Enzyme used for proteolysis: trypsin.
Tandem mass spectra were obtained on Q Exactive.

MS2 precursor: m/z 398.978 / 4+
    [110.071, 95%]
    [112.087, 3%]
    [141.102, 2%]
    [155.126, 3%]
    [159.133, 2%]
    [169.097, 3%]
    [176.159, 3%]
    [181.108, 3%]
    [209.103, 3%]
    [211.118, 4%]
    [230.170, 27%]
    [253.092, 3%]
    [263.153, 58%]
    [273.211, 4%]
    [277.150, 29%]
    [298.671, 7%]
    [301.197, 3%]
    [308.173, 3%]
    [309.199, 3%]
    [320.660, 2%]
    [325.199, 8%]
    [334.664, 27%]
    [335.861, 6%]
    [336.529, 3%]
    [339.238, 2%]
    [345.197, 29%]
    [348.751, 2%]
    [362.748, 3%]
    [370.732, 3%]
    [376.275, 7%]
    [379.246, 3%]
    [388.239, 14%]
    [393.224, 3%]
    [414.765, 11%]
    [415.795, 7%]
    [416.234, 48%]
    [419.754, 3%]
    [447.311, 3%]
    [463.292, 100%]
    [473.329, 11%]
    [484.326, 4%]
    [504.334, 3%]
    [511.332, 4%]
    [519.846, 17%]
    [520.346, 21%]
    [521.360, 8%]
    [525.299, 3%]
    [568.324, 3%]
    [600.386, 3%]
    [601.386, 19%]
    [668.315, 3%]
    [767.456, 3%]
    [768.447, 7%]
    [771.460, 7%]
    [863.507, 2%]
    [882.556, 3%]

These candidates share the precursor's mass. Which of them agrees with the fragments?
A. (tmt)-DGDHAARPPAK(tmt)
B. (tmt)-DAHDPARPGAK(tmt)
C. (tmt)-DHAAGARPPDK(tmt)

B: (tmt)-DAHDPARPGAK(tmt). Matching b and y ions: 3 for A, 15 for B and 3 for C.

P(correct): 0.99
What each peak is:
immonium H: 110.071
immonium R-NH3: 112.087
internal PA-CO: 141.102
internal PA: 169.097
internal AH-CO: 181.108
internal AH: 209.103
whole tag: 230.170
internal HD: 253.092
b3^2: 277.150
y4^2: 301.197
y7^3: 309.199
internal PAR: 325.199
b4^2: 334.664
b1: 345.197
y5-NH3^2: 370.732
y1: 376.275
y5^2: 379.246
a2: 388.239
y9^3: 393.224
y6^2: 414.765
b2: 416.234
y2: 447.311
y7^2: 463.292
y3: 504.334
a3: 525.299
y4: 601.386
b4: 668.315